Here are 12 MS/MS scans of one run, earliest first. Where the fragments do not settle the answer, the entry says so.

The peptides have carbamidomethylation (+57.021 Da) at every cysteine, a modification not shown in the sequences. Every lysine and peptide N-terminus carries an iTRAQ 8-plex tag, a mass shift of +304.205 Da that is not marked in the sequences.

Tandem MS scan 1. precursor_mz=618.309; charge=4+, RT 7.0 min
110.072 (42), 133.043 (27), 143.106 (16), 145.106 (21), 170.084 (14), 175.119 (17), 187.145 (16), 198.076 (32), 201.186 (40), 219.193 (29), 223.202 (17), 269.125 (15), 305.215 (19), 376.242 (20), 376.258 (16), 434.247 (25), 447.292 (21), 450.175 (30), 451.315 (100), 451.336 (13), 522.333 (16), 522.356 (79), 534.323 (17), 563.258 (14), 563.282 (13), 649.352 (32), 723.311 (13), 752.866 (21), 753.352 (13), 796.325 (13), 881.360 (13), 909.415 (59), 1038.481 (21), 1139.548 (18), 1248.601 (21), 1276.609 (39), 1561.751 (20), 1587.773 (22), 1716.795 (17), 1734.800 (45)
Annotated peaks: nothing assigned
Top candidate: no peptide assigned

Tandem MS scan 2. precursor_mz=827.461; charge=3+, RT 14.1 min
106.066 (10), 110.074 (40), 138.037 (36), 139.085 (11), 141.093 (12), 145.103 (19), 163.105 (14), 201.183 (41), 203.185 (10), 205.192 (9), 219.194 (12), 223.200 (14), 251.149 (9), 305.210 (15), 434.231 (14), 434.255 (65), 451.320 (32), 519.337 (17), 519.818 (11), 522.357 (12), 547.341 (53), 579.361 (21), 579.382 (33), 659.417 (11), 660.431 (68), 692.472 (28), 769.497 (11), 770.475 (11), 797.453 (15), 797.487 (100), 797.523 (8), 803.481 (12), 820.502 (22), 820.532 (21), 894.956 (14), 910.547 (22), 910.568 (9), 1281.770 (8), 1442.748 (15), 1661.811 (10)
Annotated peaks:
451.320: y1 +K
579.382: y2 +Q
692.472: y3 +L
434.255: b1 +E
547.341: b2 +L
660.431: b3 +I
803.481: y4-H2O
519.337: a2
Top candidate: ELITEGQGWNINELQK - 75%

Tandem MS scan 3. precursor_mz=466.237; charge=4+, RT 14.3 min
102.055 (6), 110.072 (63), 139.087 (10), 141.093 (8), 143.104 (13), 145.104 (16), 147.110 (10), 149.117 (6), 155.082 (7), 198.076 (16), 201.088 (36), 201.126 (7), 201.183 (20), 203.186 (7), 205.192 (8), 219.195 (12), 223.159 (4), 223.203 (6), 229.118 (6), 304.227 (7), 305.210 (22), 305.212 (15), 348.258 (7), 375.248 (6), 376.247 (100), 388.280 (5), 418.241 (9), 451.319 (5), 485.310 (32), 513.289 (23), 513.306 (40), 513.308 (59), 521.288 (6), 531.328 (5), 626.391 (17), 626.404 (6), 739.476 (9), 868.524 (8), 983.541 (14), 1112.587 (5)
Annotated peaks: nothing assigned
Top candidate: no confident match

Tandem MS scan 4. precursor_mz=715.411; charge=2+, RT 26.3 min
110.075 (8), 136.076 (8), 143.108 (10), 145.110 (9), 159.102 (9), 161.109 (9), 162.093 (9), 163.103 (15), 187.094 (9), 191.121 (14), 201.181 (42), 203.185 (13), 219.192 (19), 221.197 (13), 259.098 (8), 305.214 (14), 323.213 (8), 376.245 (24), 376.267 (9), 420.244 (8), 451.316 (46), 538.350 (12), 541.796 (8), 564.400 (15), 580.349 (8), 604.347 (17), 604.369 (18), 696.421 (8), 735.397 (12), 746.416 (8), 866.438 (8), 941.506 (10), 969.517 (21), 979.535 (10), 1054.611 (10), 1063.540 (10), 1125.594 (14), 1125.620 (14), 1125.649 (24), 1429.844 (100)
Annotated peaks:
451.316: y1 +K
564.400: y2 +L
941.506: y5 +DMM
376.245: b1 +A
735.397: b4 +IDM
866.438: b5 +M
305.214: tag ion
Top candidate: AIDMMLK - 95%
Mods: only the fixed ones
Bonds covered: 5 of 6

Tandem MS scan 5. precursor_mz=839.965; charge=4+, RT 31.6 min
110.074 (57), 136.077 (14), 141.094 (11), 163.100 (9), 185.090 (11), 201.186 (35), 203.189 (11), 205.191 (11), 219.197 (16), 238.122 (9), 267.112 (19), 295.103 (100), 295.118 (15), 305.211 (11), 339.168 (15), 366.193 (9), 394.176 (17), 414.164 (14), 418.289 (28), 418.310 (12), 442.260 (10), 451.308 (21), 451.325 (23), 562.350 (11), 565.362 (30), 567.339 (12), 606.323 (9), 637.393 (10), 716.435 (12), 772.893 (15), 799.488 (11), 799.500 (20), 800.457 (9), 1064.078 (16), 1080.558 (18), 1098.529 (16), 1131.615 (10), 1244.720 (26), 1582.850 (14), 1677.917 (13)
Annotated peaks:
451.325: y1 +K
716.435: y3 +HQ
772.893: y12++
418.289: b1 +L
565.362: b2 +F
799.488: b4 +PH
1244.720: b8
562.350: y2-NH3
1582.850: b12-H2O
414.164: internal-PGGSD
110.074: immonium H
305.211: tag ion
Top candidate: LFPHLFGQPSATLVPGGSDTVQSHQK - 90%
Mods: only the fixed ones
Bonds covered: 7 of 25

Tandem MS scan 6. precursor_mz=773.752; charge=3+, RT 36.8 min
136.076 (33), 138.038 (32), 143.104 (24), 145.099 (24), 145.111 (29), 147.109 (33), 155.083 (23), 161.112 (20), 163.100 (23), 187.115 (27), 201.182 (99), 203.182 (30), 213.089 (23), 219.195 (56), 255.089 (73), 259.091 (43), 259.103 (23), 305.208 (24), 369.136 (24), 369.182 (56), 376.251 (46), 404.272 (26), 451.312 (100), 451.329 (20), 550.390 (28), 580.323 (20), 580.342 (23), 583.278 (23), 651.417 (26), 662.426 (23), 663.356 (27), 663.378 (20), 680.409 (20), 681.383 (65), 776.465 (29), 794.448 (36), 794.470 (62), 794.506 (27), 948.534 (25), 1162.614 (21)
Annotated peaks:
451.312: y1 +K
550.390: y2 +V
376.251: b1 +A
580.342: b3 +GF
681.383: b4 +T
794.470: b5 +L
948.534: b7 +PG
663.378: b4-H2O
776.465: b5-H2O
136.076: immonium Y
Top candidate: AGFTLPGVDVDEYTVK - 90%
Mods: only the fixed ones
Bonds covered: 7 of 15

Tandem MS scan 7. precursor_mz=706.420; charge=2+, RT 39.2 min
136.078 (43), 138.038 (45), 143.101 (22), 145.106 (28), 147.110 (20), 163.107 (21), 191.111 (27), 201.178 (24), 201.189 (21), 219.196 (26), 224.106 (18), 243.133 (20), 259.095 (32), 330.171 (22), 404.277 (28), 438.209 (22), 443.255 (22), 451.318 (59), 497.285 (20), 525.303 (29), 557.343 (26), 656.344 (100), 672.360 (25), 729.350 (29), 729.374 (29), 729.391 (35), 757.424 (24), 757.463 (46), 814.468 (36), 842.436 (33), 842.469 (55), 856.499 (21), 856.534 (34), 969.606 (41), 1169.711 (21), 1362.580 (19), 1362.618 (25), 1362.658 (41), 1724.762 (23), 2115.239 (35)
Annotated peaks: nothing assigned
Top candidate: unknown

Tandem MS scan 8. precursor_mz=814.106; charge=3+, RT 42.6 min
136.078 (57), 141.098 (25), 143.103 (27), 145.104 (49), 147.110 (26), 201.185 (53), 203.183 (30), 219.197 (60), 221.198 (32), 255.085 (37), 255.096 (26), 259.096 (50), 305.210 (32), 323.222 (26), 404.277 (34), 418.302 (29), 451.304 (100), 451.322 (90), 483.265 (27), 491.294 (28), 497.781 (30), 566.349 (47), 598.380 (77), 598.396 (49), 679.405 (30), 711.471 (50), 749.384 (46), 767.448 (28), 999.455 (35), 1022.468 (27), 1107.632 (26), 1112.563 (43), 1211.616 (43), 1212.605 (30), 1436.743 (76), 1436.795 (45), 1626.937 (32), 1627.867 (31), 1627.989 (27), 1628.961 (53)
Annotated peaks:
451.322: y1 +K
598.380: y2 +F
711.471: y3 +L
491.294: b1 +W
749.384: b3 +EE
999.455: b5 +YS
1112.563: b6 +L
1211.616: b7 +V
136.078: immonium Y
Top candidate: WEEYSLVSSDQTLFK - 95%
Mods: only the fixed ones
Bonds covered: 8 of 14

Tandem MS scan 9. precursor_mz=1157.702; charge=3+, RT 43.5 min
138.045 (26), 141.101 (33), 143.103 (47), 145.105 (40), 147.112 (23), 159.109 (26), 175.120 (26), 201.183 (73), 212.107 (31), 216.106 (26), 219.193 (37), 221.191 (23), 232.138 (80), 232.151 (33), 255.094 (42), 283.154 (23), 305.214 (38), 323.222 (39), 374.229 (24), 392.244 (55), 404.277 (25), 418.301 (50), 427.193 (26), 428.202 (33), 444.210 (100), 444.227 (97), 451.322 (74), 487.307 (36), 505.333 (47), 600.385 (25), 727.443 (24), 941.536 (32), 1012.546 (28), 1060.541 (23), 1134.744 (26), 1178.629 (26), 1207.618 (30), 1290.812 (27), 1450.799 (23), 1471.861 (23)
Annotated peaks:
451.322: y1 +K
418.301: b1 +L
727.443: b4 +HTA
305.214: tag ion
Top candidate: LHTAWISLPVQMTEVPIGVKNPK - 60%

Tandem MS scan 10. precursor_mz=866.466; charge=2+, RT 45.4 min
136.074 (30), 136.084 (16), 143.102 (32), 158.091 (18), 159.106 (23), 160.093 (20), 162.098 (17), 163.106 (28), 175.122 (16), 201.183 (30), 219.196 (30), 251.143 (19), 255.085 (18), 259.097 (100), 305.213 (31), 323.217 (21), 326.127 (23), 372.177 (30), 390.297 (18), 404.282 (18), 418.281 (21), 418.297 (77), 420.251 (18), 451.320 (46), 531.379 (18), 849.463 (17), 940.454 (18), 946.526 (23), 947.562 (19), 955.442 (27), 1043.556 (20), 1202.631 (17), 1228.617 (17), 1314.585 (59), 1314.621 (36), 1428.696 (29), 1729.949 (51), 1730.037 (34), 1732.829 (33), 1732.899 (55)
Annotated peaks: nothing assigned
Top candidate: no confident match

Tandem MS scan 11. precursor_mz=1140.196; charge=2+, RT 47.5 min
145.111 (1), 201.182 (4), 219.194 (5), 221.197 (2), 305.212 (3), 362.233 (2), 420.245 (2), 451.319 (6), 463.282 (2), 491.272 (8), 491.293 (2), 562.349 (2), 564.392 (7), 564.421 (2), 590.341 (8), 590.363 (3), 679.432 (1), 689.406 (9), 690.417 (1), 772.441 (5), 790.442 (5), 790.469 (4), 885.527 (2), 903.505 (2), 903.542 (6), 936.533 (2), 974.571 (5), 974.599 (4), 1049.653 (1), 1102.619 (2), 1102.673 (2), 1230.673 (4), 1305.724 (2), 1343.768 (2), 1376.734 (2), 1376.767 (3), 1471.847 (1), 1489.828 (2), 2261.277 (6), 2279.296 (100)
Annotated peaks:
451.319: y1 +K
564.392: y2 +I
936.533: b6
885.527: y13-NH3++
305.212: tag ion
Top candidate: STTVRSLVDLLPEIK - 50% or GSILVASSPEILTRVK picked at isotope +1 - 15%
The evidence is split between these peptides.

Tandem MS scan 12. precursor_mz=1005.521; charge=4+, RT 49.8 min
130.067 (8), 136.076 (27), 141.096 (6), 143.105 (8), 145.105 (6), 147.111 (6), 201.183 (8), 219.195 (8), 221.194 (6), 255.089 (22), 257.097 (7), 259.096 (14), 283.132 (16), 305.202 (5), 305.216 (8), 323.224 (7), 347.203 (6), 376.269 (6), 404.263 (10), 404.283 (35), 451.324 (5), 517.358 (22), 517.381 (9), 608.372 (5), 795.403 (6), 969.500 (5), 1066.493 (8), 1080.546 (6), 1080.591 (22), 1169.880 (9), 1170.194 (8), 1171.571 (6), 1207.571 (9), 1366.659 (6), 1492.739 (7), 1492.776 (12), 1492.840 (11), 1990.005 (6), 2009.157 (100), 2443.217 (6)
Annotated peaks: nothing assigned
Top candidate: unassigned

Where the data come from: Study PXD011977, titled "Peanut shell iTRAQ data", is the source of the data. The sample material stems from Arachis hypogaea. The protease here was trypsin. Analysis was carried out on TripleTOF 5600.